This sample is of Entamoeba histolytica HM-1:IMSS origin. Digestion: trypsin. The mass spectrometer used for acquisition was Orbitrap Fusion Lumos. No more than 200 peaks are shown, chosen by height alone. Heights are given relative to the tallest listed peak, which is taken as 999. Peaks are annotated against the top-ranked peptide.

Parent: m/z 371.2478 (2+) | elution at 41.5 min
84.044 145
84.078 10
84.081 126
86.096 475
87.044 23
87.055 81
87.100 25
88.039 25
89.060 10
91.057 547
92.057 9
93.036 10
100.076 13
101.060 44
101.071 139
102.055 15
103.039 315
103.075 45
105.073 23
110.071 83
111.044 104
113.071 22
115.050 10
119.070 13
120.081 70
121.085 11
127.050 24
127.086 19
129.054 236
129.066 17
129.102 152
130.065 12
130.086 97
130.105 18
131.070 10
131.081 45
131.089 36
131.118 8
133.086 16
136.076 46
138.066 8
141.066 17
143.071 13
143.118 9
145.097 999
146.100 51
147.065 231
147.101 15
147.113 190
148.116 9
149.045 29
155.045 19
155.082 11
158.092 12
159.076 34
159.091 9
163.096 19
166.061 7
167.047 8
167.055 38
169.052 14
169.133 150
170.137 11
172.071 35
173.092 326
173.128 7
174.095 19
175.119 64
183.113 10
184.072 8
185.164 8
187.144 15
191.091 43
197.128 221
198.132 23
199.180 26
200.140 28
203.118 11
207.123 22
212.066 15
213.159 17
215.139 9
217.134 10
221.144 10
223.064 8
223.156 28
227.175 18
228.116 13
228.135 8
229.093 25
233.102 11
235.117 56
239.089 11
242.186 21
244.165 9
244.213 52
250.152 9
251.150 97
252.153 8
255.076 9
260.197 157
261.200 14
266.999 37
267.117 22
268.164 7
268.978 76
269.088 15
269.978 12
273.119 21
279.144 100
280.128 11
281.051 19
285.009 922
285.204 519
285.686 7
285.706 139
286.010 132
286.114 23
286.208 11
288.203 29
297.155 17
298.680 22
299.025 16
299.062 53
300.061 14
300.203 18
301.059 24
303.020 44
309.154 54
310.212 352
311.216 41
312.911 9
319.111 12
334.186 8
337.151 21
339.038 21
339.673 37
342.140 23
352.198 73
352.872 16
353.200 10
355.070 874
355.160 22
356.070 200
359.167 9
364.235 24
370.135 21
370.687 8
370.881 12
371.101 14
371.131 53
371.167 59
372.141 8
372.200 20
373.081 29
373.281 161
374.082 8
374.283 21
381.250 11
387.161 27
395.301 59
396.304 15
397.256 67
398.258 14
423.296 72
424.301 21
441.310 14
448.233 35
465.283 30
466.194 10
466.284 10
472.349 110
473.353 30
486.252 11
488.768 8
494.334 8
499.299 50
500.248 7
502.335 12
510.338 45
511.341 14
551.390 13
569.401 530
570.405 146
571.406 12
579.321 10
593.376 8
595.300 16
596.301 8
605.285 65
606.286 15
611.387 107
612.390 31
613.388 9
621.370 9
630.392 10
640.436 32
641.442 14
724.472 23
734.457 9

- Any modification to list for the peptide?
  None to report.

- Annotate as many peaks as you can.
  y(1) +K at 147.113 | y(2) +L at 260.197 | y(3) +L at 373.281 | y(4) +V at 472.349 | y(5) +P at 569.401 | y(5)(2+) at 285.204 | y(6) +A at 640.436 | b(2) +TA at 173.092 | y(1)-H2O at 129.102 | y(1)-NH3 at 130.086 | y(2)-H2O at 242.186 | b(2)-H2O at 155.082 | a(2) at 145.097 | internal-APV at 268.164 | internal-PVL at 310.212 | internal-APVL at 381.250 | internal-PVLL at 423.296 | K-NH3 immonium at 84.081 | L/I immonium at 86.096 | L/I immonium M+1 at 87.100 | y(1)-H2O M+1 at 130.105 | a(2) M+1 at 146.100 | y(1) M+1 at 148.116 | b(2) M+1 at 174.095 | y(2) M+1 at 261.200 | y(5)(2+) M+1 at 285.706 | y(5)(2+) M+2 at 286.208 | internal-PVL M+1 at 311.216 | y(3) M+1 at 374.283 | internal-PVLL M+1 at 424.301 | y(4) M+1 at 473.353 | y(5) M+1 at 570.405 | y(5) M+2 at 571.406 | y(6) M+1 at 641.442

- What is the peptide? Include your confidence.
  TAPVLLK
ID confidence: very high, 99%
Probable co-eluting peptide: TGNNITLHLK (3+), giving b(2) at 159.076 | b(3) at 273.119 | b(4) at 387.161 | y(3) at 397.256 | b(5) at 500.248 | y(4) at 510.338 | y(5) at 611.387 | y(6) at 724.472